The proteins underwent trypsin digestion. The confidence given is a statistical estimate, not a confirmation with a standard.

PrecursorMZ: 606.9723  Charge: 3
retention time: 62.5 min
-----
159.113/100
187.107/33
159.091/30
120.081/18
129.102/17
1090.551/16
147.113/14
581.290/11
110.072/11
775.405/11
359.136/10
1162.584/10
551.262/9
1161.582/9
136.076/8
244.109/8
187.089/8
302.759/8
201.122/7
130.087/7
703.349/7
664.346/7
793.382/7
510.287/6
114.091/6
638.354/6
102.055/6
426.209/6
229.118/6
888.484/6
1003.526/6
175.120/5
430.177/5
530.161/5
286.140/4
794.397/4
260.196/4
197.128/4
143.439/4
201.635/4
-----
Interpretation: SVIDGWASDLHQSYLK
Certainty: firm
Chemical formula: C82H123N21O26; Precursor mass error: +0.1 ppm; Matched intensity: 75%; Bond coverage: 10 of 15; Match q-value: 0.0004; Precursor neutral mass: 1817.895 Da; Order not fixed by the main ion series: S1-V2, I3-W6, S13-Y14
Fragment ions: {"110.072": "imm H", "129.102": "y1-18", "130.087": "y1-17", "136.076": "imm Y", "147.113": "y1", "159.091": "imm W", "159.113": "a2", "187.107": "b2", "201.122": "internal ID-28", "229.118": "internal ID", "244.109": "internal GW", "260.196": "y2", "286.140": "internal IDG", "359.136": "internal DGW", "510.287": "y4", "581.290": "y10^2", "638.354": "y5", "775.405": "y6", "888.484": "y7", "1003.526": "y8", "1090.551": "y9", "1161.582": "y10", "1162.584": "y10 M+1"}